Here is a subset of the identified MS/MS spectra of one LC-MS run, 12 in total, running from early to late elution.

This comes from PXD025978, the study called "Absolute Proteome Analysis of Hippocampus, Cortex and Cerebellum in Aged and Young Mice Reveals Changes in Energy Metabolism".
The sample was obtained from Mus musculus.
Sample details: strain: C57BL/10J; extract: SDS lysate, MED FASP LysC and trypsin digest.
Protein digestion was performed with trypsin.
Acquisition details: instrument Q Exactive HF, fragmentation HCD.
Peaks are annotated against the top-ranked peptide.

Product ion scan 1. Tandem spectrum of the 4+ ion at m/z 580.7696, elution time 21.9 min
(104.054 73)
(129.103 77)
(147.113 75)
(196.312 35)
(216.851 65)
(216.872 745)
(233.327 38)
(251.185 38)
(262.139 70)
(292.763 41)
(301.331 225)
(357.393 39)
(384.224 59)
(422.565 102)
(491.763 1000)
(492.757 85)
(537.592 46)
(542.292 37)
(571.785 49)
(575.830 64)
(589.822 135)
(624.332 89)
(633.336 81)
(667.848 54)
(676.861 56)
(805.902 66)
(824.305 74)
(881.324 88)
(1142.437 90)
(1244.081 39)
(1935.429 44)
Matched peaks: 147.113 -> y1, 262.139 -> y2, 824.305 -> y8, 881.324 -> y9, 1142.437 -> y12, 384.224 -> b7++, 491.763 -> b9++, 589.822 -> b11++, 633.336 -> b12++, 422.565 -> b12+++, 676.861 -> b13++, 805.902 -> b17++, 129.103 -> y1-H2O, 624.332 -> b12-H2O++, 667.848 -> b13-H2O++, 104.054 -> imm M
Putative peptide: QARRSPATNPVSSSGGGMSDDDK [good, 90%]
Error: -0.7 ppm
Backbone bonds with an ion: 10 of 22
Organism: Mus musculus
Measured neutral mass: 2319.049 Da

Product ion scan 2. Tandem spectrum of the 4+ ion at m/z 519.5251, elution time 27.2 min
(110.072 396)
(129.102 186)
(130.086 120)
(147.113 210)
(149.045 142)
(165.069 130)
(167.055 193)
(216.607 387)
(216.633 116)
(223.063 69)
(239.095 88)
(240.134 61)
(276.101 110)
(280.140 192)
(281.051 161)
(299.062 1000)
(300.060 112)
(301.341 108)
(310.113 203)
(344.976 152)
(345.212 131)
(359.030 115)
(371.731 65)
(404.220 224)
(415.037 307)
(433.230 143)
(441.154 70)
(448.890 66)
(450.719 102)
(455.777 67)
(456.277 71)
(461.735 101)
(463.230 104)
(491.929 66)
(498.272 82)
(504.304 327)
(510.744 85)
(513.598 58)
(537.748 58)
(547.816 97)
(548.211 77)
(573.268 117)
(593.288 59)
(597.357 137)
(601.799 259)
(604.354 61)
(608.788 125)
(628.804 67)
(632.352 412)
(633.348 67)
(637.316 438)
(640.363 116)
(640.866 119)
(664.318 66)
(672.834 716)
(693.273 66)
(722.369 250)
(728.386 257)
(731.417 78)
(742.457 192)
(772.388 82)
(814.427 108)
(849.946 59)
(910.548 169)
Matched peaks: 147.113 -> y1, 601.799 -> y12++, 637.316 -> y13++, 672.834 -> y14++, 448.890 -> y14+++, 722.369 -> y15++, 814.427 -> y17++, 849.946 -> y18++, 280.140 -> b3, 632.352 -> b7, 731.417 -> b8, 129.102 -> y1-H2O, 130.086 -> y1-NH3, 593.288 -> y12-NH3++, 628.804 -> y13-NH3++, 664.318 -> y14-NH3++, 604.354 -> a7, 240.134 -> internal-PAA, 110.072 -> imm H
Putative peptide: AAHPAAIVAAGGGDRDREVGGK [good, 90%]
Error: +2.2 ppm
Backbone bonds with an ion: 8 of 21
Organism: Mus musculus
Measured neutral mass: 2074.071 Da

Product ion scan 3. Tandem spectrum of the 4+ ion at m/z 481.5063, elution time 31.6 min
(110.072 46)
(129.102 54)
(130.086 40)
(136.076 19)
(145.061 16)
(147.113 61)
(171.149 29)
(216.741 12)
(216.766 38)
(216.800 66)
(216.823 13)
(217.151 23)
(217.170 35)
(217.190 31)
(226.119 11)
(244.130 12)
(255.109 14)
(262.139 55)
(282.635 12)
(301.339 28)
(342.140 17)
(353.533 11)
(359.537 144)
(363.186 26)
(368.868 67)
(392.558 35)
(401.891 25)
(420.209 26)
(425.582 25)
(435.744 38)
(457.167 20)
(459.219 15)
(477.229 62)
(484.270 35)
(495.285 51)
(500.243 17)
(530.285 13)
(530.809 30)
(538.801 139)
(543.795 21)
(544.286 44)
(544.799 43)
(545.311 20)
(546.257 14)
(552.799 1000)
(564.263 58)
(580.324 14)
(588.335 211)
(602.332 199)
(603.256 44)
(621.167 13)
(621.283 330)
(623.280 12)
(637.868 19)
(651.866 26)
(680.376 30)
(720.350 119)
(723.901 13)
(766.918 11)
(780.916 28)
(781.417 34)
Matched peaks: 147.113 -> y1, 262.139 -> y2, 363.186 -> y3, 420.209 -> y4, 477.229 -> y5, 564.263 -> y6, 282.635 -> y6++, 621.283 -> y7, 720.350 -> y8, 500.243 -> b4, 435.744 -> b7++, 484.270 -> b8++, 552.799 -> b9++, 368.868 -> b9+++, 602.332 -> b10++, 401.891 -> b10+++, 651.866 -> b11++, 680.376 -> b12++, 723.901 -> b13++, 780.916 -> b15++, 129.102 -> y1-H2O, 130.086 -> y1-NH3, 244.130 -> y2-H2O, 459.219 -> y5-H2O, 546.257 -> y6-H2O, 255.109 -> b2-NH3, 543.795 -> b9-H2O++, 544.286 -> b9-NH3++, 145.061 -> internal-GS, 110.072 -> imm H, 781.417 -> b15++ iso1
Putative peptide: DRVETLRPHVVGSGGTDK [firm, 99%]
Error: -0.5 ppm
Backbone bonds with an ion: 12 of 17
Organism: Mus musculus
Measured neutral mass: 1921.996 Da

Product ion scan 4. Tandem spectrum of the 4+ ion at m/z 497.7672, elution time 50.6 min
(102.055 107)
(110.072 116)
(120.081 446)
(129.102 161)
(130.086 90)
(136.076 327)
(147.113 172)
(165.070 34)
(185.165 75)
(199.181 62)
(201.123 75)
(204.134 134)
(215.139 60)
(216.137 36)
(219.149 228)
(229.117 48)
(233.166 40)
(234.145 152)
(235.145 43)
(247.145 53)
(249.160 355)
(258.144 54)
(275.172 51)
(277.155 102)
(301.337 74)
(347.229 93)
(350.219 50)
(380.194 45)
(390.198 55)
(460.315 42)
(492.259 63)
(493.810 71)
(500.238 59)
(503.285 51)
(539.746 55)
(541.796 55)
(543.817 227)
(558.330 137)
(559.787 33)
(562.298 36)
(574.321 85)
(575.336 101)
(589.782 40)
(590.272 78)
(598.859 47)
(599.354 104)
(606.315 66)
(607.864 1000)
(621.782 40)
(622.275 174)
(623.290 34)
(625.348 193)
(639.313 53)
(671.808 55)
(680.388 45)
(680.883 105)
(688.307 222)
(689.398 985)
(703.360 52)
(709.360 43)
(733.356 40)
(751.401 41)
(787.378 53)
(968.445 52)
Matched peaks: 147.113 -> y1, 234.145 -> y2, 347.229 -> y3, 460.315 -> y4, 575.336 -> y5, 503.285 -> y9++, 350.219 -> b3, 492.259 -> b9++, 541.796 -> b10++, 606.315 -> b11++, 129.102 -> y1-H2O, 130.086 -> y1-NH3, 216.137 -> y2-H2O, 185.165 -> a2, 102.055 -> imm E, 110.072 -> imm H
Putative peptide: IVHSSMTRAVETTDIISK [good, 90%]
Error: -0.6 ppm
Backbone bonds with an ion: 9 of 17
Organism: Mus musculus
Measured neutral mass: 1987.040 Da

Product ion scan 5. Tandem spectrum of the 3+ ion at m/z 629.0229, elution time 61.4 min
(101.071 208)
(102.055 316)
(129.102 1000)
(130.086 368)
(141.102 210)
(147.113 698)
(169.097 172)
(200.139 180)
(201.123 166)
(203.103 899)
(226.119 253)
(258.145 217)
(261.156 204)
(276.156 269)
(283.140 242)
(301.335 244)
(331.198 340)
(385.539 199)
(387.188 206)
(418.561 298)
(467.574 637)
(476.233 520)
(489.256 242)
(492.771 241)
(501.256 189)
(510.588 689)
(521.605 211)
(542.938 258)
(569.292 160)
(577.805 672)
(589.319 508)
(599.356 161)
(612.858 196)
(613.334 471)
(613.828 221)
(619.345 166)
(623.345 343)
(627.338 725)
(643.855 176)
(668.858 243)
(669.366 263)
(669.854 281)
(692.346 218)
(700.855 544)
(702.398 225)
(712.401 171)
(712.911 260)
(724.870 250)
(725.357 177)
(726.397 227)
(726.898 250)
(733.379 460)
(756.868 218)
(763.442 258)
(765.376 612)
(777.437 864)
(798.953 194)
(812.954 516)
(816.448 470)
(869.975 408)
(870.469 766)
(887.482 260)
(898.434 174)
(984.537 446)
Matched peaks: 147.113 -> y1, 261.156 -> y2, 643.855 -> y11++, 599.356 -> b5, 612.858 -> b10++, 712.911 -> b12++, 777.437 -> b13++, 812.954 -> b14++, 869.975 -> b15++, 129.102 -> y1-H2O, 130.086 -> y1-NH3, 387.188 -> y7-NH3++, 984.537 -> y9-H2O, 492.771 -> y9-H2O++, 623.345 -> precursor-NH3+++, 101.071 -> imm Q, 102.055 -> imm E, 870.469 -> b15++ iso1
Putative peptide: IRSLEQRIVELSEANK [good, 90%]
Error: +2.1 ppm
Backbone bonds with an ion: 6 of 15
Organism: Mus musculus
Measured neutral mass: 1884.047 Da

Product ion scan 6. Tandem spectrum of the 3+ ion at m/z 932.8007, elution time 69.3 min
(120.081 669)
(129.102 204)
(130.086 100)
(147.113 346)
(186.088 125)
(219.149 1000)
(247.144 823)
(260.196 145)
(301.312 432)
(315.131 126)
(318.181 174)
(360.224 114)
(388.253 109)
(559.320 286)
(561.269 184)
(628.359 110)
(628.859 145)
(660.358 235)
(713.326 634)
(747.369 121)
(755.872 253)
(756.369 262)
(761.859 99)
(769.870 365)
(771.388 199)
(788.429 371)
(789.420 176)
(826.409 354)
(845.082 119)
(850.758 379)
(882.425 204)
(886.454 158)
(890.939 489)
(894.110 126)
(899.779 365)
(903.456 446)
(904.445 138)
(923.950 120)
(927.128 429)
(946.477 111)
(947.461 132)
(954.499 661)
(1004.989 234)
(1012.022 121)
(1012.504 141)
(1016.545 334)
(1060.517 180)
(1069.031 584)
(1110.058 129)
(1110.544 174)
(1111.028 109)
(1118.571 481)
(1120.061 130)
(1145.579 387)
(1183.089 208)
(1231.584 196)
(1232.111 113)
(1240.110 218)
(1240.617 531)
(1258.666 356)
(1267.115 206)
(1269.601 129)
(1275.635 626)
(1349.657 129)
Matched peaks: 147.113 -> y1, 260.196 -> y2, 388.253 -> y3, 559.320 -> y5, 660.358 -> y6, 788.429 -> y7, 903.456 -> y8, 1016.545 -> y9, 1145.579 -> y10, 1258.666 -> y11, 954.499 -> y16++, 1012.022 -> y17++, 1118.571 -> y19++, 1183.089 -> y20++, 1240.110 -> y21++, 1275.635 -> y22++, 850.758 -> y22+++, 899.779 -> y23+++, 247.144 -> b2, 318.181 -> b3, 561.269 -> b5, 713.326 -> b12++, 769.870 -> b13++, 826.409 -> b14++, 890.939 -> b15++, 947.461 -> b16++, 1004.989 -> b17++, 1069.031 -> b18++, 129.102 -> y1-H2O, 130.086 -> y1-NH3, 771.388 -> y7-NH3, 1110.058 -> y19-NH3++, 1231.584 -> y21-NH3++, 1267.115 -> y22-NH3++, 756.369 -> b7-H2O, 882.425 -> b15-NH3++, 1060.517 -> b18-NH3++, 1110.544 -> b19-H2O++, 1111.028 -> b19-NH3++, 219.149 -> a2, 927.128 -> precursor-NH3+++, 186.088 -> internal-AN, 315.131 -> internal-ANE, 120.081 -> imm F, 1240.617 -> y21++ iso1
Putative peptide: VFANEVNDHRDQIIELDQTGNQLK [firm, 99%]
Error: -1.3 ppm
Backbone bonds with an ion: 18 of 23
Organism: Mus musculus
Measured neutral mass: 2795.380 Da

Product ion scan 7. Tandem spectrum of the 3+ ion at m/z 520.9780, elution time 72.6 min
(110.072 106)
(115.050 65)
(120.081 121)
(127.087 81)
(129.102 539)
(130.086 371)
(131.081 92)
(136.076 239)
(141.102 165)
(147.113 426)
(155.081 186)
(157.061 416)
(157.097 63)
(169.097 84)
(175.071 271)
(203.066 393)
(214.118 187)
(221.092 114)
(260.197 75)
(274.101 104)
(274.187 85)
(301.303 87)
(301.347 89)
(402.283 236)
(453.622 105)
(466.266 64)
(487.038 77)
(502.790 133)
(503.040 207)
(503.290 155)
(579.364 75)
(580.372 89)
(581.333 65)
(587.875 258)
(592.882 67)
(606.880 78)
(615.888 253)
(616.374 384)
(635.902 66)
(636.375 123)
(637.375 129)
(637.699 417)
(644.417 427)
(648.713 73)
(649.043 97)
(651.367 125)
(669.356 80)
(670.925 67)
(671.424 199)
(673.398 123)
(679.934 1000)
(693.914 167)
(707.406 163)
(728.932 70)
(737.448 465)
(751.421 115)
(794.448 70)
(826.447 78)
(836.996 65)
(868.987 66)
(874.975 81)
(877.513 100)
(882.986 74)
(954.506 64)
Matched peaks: 147.113 -> y1, 260.197 -> y2, 587.875 -> y9++, 644.417 -> y10++, 679.934 -> y11++, 453.622 -> y11+++, 737.448 -> y12++, 203.066 -> b2, 274.101 -> b3, 651.367 -> b11++, 129.102 -> y1-H2O, 130.086 -> y1-NH3, 579.364 -> y9-NH3++, 635.902 -> y10-NH3++, 670.925 -> y11-H2O++, 671.424 -> y11-NH3++, 728.932 -> y12-NH3++, 175.071 -> a2, 120.081 -> imm F
Putative peptide: SDALTLRFRQILK [firm, 99%]
Error: -1.7 ppm
Backbone bonds with an ion: 6 of 12
Organism: Mus musculus
Measured neutral mass: 1559.912 Da

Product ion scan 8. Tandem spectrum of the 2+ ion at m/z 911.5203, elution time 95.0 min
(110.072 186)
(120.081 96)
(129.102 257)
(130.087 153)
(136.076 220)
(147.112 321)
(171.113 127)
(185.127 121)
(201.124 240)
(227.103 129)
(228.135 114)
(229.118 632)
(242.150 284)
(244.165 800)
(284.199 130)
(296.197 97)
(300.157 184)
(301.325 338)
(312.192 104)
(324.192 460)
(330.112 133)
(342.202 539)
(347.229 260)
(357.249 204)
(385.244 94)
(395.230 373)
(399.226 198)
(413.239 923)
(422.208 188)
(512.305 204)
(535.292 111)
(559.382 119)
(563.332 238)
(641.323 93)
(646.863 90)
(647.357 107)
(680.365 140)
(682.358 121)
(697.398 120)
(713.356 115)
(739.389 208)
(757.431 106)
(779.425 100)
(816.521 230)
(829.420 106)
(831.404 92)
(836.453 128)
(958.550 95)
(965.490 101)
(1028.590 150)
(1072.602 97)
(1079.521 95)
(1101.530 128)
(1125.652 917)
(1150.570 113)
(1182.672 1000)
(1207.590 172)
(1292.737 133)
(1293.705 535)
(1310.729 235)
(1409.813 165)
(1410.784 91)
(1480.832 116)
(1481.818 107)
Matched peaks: 147.112 -> y1, 347.229 -> y3, 559.382 -> y5, 816.521 -> y8, 1028.590 -> y10, 1125.652 -> y11, 563.332 -> y11++, 1182.672 -> y12, 1310.729 -> y13, 1409.813 -> y14, 1480.832 -> y15, 229.118 -> b2, 342.202 -> b3, 413.239 -> b4, 512.305 -> b5, 129.102 -> y1-H2O, 130.087 -> y1-NH3, 1293.705 -> y13-NH3, 646.863 -> y13-H2O++, 647.357 -> y13-NH3++, 324.192 -> b3-H2O, 395.230 -> b4-H2O, 680.365 -> b7-NH3, 201.124 -> a2, 385.244 -> a4, 171.113 -> internal-AV, 185.127 -> internal-IA, 228.135 -> internal-VQ, 284.199 -> internal-VIA
Putative peptide: EVIAVQGPPDGTVLVSIK [firm, 99%]
Error: +0.7 ppm
Backbone bonds with an ion: 11 of 17
Organism: Mus musculus
Measured neutral mass: 1821.026 Da
Probable co-eluting peptide: HTGPGILSMANAGPNTNGSQFFICTAK/3 at m/z 912.11, with 422.208 -> y4, 535.292 -> y5, 682.358 -> y6, 965.490 -> b10, 1150.570 -> b12, 1207.590 -> b13

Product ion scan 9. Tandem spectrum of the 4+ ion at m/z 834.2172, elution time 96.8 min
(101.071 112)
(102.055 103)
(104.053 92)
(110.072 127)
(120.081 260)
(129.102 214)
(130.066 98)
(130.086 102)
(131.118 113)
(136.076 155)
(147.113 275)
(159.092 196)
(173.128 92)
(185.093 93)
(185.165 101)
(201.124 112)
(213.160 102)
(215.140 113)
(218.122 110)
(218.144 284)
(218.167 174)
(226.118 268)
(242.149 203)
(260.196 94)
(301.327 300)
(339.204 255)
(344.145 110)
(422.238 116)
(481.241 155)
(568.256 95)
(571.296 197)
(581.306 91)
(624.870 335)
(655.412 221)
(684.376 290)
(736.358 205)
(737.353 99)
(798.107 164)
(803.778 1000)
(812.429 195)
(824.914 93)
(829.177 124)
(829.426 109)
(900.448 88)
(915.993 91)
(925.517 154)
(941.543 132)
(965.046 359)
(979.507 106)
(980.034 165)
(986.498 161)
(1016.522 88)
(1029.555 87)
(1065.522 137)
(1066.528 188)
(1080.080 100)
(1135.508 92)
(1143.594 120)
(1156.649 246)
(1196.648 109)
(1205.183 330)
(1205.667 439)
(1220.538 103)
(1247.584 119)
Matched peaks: 147.113 -> y1, 260.196 -> y2, 655.412 -> y6, 941.543 -> y9, 624.870 -> y12++, 965.046 -> y18++, 1156.649 -> y22++, 1205.183 -> y23++, 803.778 -> y23+++, 242.149 -> b2, 339.204 -> b3, 812.429 -> b7, 925.517 -> b8, 129.102 -> y1-H2O, 130.086 -> y1-NH3, 1196.648 -> y23-NH3++, 481.241 -> internal-PPSAQ, 684.376 -> internal-PQITMI, 101.071 -> imm Q, 104.053 -> imm M
Putative peptide: LQPQITMIPPSAQPPRTQTPPLGQTPQLGLK [good, 90%]
Error: +3.5 ppm
Backbone bonds with an ion: 11 of 30
Organism: Mus musculus
Measured neutral mass: 3332.840 Da

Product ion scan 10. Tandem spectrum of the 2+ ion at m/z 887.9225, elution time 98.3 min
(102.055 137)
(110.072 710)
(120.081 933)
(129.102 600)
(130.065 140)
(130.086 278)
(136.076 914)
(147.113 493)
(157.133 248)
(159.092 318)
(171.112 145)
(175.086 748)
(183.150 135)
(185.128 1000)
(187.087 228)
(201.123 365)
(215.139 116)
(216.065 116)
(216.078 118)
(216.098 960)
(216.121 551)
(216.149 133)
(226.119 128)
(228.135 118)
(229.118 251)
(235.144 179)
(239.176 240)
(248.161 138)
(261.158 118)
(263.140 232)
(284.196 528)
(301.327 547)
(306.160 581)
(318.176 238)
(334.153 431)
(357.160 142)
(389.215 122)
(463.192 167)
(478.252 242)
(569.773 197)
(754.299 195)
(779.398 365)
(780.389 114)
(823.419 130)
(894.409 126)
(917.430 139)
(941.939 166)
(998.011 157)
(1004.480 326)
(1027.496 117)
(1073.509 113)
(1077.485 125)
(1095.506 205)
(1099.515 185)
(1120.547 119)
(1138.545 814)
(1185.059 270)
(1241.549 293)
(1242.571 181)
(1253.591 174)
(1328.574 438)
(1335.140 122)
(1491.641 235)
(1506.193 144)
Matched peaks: 147.113 -> y1, 248.161 -> y2, 478.252 -> y4, 779.398 -> y7, 894.409 -> y8, 1138.545 -> y10, 569.773 -> y10++, 1241.549 -> y11, 1328.574 -> y12, 1491.641 -> y13, 185.128 -> b2, 284.196 -> b3, 129.102 -> y1-H2O, 130.086 -> y1-NH3, 1120.547 -> y10-H2O, 157.133 -> a2, 102.055 -> imm E, 120.081 -> imm F, 136.076 -> imm Y
Putative peptide: IAVYSCPFDGMITETK [firm, 99%]
Error: -0.7 ppm
Backbone bonds with an ion: 10 of 15
Measured neutral mass: 1773.830 Da

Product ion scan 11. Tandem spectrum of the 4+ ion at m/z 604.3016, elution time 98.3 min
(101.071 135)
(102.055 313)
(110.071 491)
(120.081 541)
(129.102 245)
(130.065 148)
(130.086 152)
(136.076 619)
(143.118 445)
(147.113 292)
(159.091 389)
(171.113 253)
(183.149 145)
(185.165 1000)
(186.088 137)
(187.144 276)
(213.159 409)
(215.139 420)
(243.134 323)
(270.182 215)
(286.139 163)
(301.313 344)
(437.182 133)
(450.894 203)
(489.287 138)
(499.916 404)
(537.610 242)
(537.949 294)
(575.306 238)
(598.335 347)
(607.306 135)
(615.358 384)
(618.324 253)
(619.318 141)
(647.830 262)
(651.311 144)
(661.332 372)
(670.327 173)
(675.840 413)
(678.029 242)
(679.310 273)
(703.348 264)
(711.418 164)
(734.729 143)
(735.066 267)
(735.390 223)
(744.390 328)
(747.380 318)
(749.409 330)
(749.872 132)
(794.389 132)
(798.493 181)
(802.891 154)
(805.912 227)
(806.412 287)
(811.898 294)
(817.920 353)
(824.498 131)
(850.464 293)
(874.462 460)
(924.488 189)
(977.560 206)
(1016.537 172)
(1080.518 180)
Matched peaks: 147.113 -> y1, 1080.518 -> y9, 647.830 -> y11++, 747.380 -> y13++, 811.898 -> y14++, 243.134 -> b2, 679.310 -> b5, 129.102 -> y1-H2O, 130.086 -> y1-NH3, 703.348 -> y12-NH3++, 802.891 -> y14-H2O++, 215.139 -> a2, 651.311 -> a5, 437.182 -> internal-SYW, 101.071 -> imm Q, 102.055 -> imm E, 110.071 -> imm H, 136.076 -> imm Y, 159.091 -> imm W
Putative peptide: LESYWIEAQTLCHTVNEHLK [good, 90%]
Error: +1.5 ppm
Backbone bonds with an ion: 7 of 19
Organism: Mus musculus
Measured neutral mass: 2413.177 Da

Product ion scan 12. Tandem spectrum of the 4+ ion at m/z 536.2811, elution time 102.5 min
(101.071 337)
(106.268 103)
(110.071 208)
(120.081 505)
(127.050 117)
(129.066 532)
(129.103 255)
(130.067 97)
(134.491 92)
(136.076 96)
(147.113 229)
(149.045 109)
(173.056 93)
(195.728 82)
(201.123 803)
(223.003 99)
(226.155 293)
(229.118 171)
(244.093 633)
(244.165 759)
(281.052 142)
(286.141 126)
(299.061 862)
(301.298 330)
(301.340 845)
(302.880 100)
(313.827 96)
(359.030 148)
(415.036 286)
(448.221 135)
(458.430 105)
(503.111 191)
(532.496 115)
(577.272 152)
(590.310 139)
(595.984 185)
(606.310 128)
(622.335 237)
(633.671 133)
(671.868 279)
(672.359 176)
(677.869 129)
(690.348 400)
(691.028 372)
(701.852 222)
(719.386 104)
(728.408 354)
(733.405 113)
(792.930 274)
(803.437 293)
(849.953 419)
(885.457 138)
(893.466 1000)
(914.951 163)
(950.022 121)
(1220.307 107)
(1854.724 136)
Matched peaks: 147.113 -> y1, 244.165 -> y2, 448.221 -> y4, 577.272 -> y5, 690.348 -> y6, 803.437 -> y7, 622.335 -> y10++, 671.868 -> y11++, 728.408 -> y12++, 792.930 -> y13++, 849.953 -> y14++, 893.466 -> y15++, 595.984 -> y15+++, 950.022 -> y16++, 633.671 -> y16+++, 691.028 -> y18+++, 129.066 -> b2, 244.093 -> b3, 129.103 -> y1-H2O, 226.155 -> y2-H2O, 101.071 -> a2, 173.056 -> internal-GD, 201.123 -> internal-LS, 229.118 -> internal-DL, 286.141 -> internal-GDL, 110.071 -> imm H, 120.081 -> imm F
Putative peptide: AGDLSNELVRHFLIECTPK [firm, 99%]
Error: +0.6 ppm
Backbone bonds with an ion: 15 of 18
Organism: Mus musculus
Measured neutral mass: 2141.095 Da